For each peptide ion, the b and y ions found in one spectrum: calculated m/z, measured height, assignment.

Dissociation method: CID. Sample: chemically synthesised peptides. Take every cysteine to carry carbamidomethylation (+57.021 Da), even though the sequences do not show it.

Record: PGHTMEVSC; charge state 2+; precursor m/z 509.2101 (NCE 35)
179.0485, 51 y_1 / 266.0805, 100 y_2 / 292.1404, 5 b_3 / 327.1392, 1 b_6++ / 365.1489, 22 y_3
376.6734, 6 b_7++ / 393.1881, 9 b_4 / 420.1895, 4 b_8++ / 432.1729, 2 y_7++ / 460.6837, 6 y_8++
494.1915, 27 y_4 / 524.2286, 15 b_5 / 625.2320, 11 y_5 / 653.2712, 39 b_6 / 726.2797, 6 y_6
752.3396, 100 b_7 / 839.3716, 60 b_8

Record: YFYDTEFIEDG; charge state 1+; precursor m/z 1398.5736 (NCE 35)
580.2613, 1 y_5 / 589.2293, 9 b_4 / 690.2770, 4 b_5 / 709.3039, 2 y_6 / 810.3516, 4 y_7
819.3196, 21 b_6 / 925.3785, 1 y_8 / 966.3880, 43 b_7 / 1079.4720, 100 b_8 / 1088.4419, 8 y_9
1208.5146, 57 b_9 / 1323.5416, 71 b_10

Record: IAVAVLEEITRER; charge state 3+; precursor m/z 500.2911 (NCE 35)
185.1284, 12 b_2 / 284.1969, 4 b_3 / 355.2340, 3 b_4 / 454.3024, 3 b_5 / 466.7434, 3 y_7++
523.2855, 12 y_8++ / 572.8196, 16 y_9++ / 608.3383, 45 y_10++ / 657.8724, 100 y_11++ / 693.3910, 37 y_12++

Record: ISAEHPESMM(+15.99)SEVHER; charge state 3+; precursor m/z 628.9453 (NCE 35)
201.1234, 4 b_2 / 221.1139, 4 y_3++ / 270.6481, 4 y_4++ / 272.1605, 2 b_3 / 304.1616, 7 y_2
378.6854, 4 y_6++ / 401.2031, 4 b_4 / 426.1983, 3 b_8++ / 441.2205, 20 y_3 / 452.2031, 11 y_7++
491.7186, 3 b_9++ / 517.7233, 4 y_8++ / 538.2620, 28 b_5 / 540.2889, 27 y_4 / 561.2393, 9 y_9++
565.2363, 7 b_10++ / 669.3315, 8 y_5 / 673.2736, 5 b_12++ / 674.2870, 81 y_11++ / 722.8078, 2 b_13++
742.8165, 32 y_12++ / 756.3635, 30 y_6 / 764.3574, 5 b_7 / 791.3372, 8 b_14++ / 807.3378, 15 y_13++
842.8563, 85 y_14++ / 851.3893, 5 b_8 / 855.8585, 21 b_15++ / 886.3723, 100 y_15++ / 903.3989, 7 y_7
982.4299, 10 b_9 / 1121.4714, 2 y_9 / 1129.4652, 4 b_10 / 1250.5140, 2 y_10 / 1345.5399, 1 b_12
1347.5668, 3 y_11 / 1444.6083, 1 b_13

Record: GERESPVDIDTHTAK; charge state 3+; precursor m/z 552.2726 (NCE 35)
187.0713, 1 b_2 / 218.1499, 3 y_2 / 228.6319, 5 y_4++ / 279.1557, 11 y_5++ / 319.1976, 28 y_3
328.6536, 56 b_6++ / 336.6692, 9 y_6++ / 343.1725, 4 b_3 / 378.1878, 27 b_7++ / 393.2112, 49 y_7++
435.7012, 41 b_8++ / 450.7247, 38 y_8++ / 456.2565, 13 y_4 / 472.2150, 6 b_4 / 492.2433, 23 b_9++
500.2589, 2 y_9++ / 557.3042, 10 y_5 / 559.2471, 26 b_5 / 592.3013, 4 y_11++ / 600.2806, 8 b_11++
656.2998, 3 b_6 / 656.8226, 2 y_12++ / 668.8101, 11 b_12++ / 672.3311, 100 y_6 / 719.3339, 16 b_13++
734.8732, 2 y_13++ / 754.8524, 13 b_14++ / 755.3682, 52 b_7 / 785.4152, 33 y_7 / 870.3952, 74 b_8
900.4421, 74 y_8 / 983.4792, 3 b_9 / 999.5106, 4 y_9 / 1098.5062, 5 b_10 / 1199.5538, 2 b_11

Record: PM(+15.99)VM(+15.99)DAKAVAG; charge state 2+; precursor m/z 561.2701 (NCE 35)
245.0954, 20 b_2 / 246.1448, 6 y_3 / 317.1819, 2 y_4 / 344.1638, 12 b_3 / 403.1828, 6 b_7++
439.2260, 64 y_9++ / 445.2769, 8 y_5 / 488.2355, 100 b_9++ / 491.1992, 32 b_4 / 512.7437, 4 y_10++
516.3140, 32 y_6 / 523.7541, 62 b_10++ / 606.2262, 44 b_5 / 631.3409, 8 y_7 / 677.2633, 64 b_6
778.3763, 12 y_8 / 805.3583, 20 b_7 / 876.3954, 20 b_8 / 877.4448, 38 y_9 / 975.4638, 12 b_9

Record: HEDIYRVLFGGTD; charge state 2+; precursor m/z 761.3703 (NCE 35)
267.1088, 6 b_2 / 382.1357, 5 b_3 / 407.6957, 1 b_6++ / 432.7323, 1 y_8++ / 457.2299, 2 b_7++
495.2198, 6 b_4 / 496.2038, 10 y_5 / 513.7720, 6 b_8++ / 570.8060, 4 y_10++ / 587.3062, 20 b_9++
609.2878, 5 y_6 / 615.8170, 13 b_10++ / 628.3195, 14 y_11++ / 644.3276, 20 b_11++ / 658.2831, 13 b_5
692.8408, 4 y_12++ / 694.8515, 100 b_12++ / 708.3563, 10 y_7 / 814.3842, 6 b_6 / 864.4574, 8 y_8
913.4526, 7 b_7 / 1026.5367, 23 b_8 / 1027.5208, 19 y_9 / 1140.6047, 8 y_10 / 1173.6051, 8 b_9
1230.6266, 1 b_10 / 1255.6317, 19 y_11 / 1287.6481, 2 b_11 / 1384.6743, 7 y_12

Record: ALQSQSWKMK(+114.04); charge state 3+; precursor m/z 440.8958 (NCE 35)
185.1284, 19 b_2 / 260.6492, 2 y_3++ / 261.1557, 6 y_1 / 313.1870, 6 b_3 / 353.6889, 3 y_4++
392.1962, 7 y_2 / 397.2049, 11 y_5++ / 400.2191, 2 b_4 / 461.2342, 2 y_6++ / 465.2456, 2 b_8++
504.7502, 23 y_7++ / 520.2912, 6 y_3 / 528.2776, 2 b_5 / 530.7659, 4 b_9++ / 568.7795, 100 y_8++
615.3097, 1 b_6 / 625.3215, 2 y_9++ / 706.3705, 3 y_4 / 793.4025, 4 y_5